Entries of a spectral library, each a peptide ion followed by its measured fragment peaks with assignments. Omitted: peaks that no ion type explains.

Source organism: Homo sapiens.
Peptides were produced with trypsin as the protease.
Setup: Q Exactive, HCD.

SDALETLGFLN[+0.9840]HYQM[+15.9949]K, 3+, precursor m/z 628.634
[130.086, 10] (y_1-NH3),
[136.076, 53] (imm Y),
[147.113, 26] (y_1),
[175.071, 31] (a_2),
[203.066, 90] (b_2),
[246.108, 12] (a_3),
[256.092, 5] (b_3-H2O),
[272.160, 10] (int TLG),
[274.103, 100] (b_3),
[294.147, 13] (y_2),
[318.182, 5] (int LGF),
[369.178, 5] (b_4-H2O),
[376.190, 5] (int FLN[+0.9840]),
[387.185, 11] (b_4),
[404.195, 14] (y_3-H2O),
[475.725, 5] (y_7^2),
[577.770, 19] (y_9^2),
[585.268, 11] (y_4),
[634.316, 11] (y_10^2),
[652.834, 6] (y_11-CH4SO^2),
[658.331, 4] (y_5-CH4SO),
[684.836, 22] (y_11^2),
[722.329, 13] (y_5),
[740.354, 15] (y_12-H2O^2),
[749.359, 14] (y_12^2),
[773.358, 12] (y_6-CH4SO),
[837.354, 30] (y_6),
[886.446, 6] (y_7-CH4SO),
[950.442, 14] (y_7),
[1090.527, 9] (y_9-CH4SO),
[1097.523, 6] (y_8),
[1154.532, 23] (y_9)
Certainty: 99%

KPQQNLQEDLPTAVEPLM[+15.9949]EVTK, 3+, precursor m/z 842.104
[181.097, 20] (int PT-H2O),
[199.108, 17] (int PT),
[200.139, 4] (int NL-CO),
[201.123, 6] (int VT),
[226.119, 5] (int PQ),
[226.155, 8] (b_2),
[228.134, 4] (int NL),
[229.118, 8] (int DL),
[242.149, 4] (int LQ),
[245.077, 5] (int ED),
[248.160, 7] (y_2),
[252.134, 20] (int PTA-H2O),
[270.145, 18] (int PTA),
[354.176, 4] (int PQQ),
[355.206, 4] (b_6^2),
[369.213, 11] (int PTAV),
[373.134, 7] (int QED),
[417.225, 14] (y_7^2),
[419.233, 5] (b_7^2),
[468.223, 3] (int PQQN),
[476.274, 5] (y_4),
[482.272, 4] (b_4),
[487.221, 7] (int EPLM[+15.9949]),
[498.256, 18] (int PTAVE),
[532.757, 6] (b_9-NH3^2),
[541.267, 21] (b_9^2),
[581.300, 6] (int PQQNL),
[586.289, 8] (int PLM[+15.9949]EV),
[589.299, 6] (b_10-NH3^2),
[596.316, 8] (b_5),
[597.812, 8] (b_10^2),
[623.308, 5] (y_5),
[633.847, 4] (y_12-CH4SO^2),
[646.335, 3] (b_11^2),
[656.846, 6] (y_12-H2O^2),
[665.850, 36] (y_12^2),
[687.339, 4] (int PLM[+15.9949]EVT),
[687.856, 4] (b_12-H2O^2),
[688.352, 7] (b_12-NH3^2),
[709.396, 20] (b_6),
[723.375, 10] (b_13-H2O^2),
[732.380, 7] (b_13^2),
[736.391, 4] (y_6),
[769.446, 24] (y_7-CH4SO),
[820.430, 3] (b_7-NH3),
[833.444, 93] (y_7),
[836.432, 3] (prec-NH3^3),
[837.460, 14] (b_7),
[898.487, 12] (y_8-CH4SO),
[944.476, 11] (y_8-H2O),
[962.486, 46] (y_8),
[966.500, 8] (b_8),
[997.558, 10] (y_9-CH4SO),
[1061.556, 37] (y_9),
[1068.597, 5] (y_10-CH4SO),
[1081.527, 51] (b_9),
[1132.595, 22] (y_10),
[1166.625, 9] (a_10),
[1169.639, 4] (y_11-CH4SO),
[1176.609, 6] (b_10-H2O),
[1177.595, 10] (b_10-NH3),
[1194.612, 100] (b_10),
[1233.644, 15] (y_11),
[1266.692, 16] (y_12-CH4SO),
[1312.685, 10] (y_12-H2O),
[1330.693, 46] (y_12)
Certainty: 99%